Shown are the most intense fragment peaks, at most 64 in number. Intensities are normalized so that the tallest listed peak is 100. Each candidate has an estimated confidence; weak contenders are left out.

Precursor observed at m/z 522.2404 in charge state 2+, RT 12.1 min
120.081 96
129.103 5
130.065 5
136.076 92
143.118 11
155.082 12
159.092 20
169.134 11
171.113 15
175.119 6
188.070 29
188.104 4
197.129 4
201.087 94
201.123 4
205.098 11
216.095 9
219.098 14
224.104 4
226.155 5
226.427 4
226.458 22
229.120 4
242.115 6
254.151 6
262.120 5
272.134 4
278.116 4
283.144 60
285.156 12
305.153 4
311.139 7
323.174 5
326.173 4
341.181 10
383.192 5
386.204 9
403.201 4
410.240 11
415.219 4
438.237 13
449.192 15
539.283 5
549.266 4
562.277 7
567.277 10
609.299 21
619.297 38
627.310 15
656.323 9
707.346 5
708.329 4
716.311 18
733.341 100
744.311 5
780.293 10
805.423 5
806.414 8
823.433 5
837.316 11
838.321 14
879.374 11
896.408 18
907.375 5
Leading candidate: FYNGLC[Carbamidomethyl]NR (confidence 0.99)
Formula: C45H66N14O13S | Monoisotopic mass: 1042.4654 Da | Protein: Complement component C9 (C9, P02748) | Position in protein: 176-183 | Precursor neutral mass: 1042.466 Da
Labelled peaks: y1 = 175.119, y3 = 449.192, y4 = 562.277, y5 = 619.297, y6 = 733.341, y7 = 896.408, b2 = 311.139, y2-NH3 = 272.134, y6-NH3 = 716.311, y7-NH3 = 879.374, a2 = 283.144, internal GL-CO = 143.118, internal GL = 171.113, internal YN = 278.116, internal NGL = 285.156, imm(F) = 120.081, imm(Y) = 136.076

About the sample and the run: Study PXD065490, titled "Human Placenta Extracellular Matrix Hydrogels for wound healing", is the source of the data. The sample originates from Homo sapiens. Sample conditions: material: decellularized placental extracellular matrix. Protein cleavage by trypsin. MS instrument: Orbitrap Exploris 480.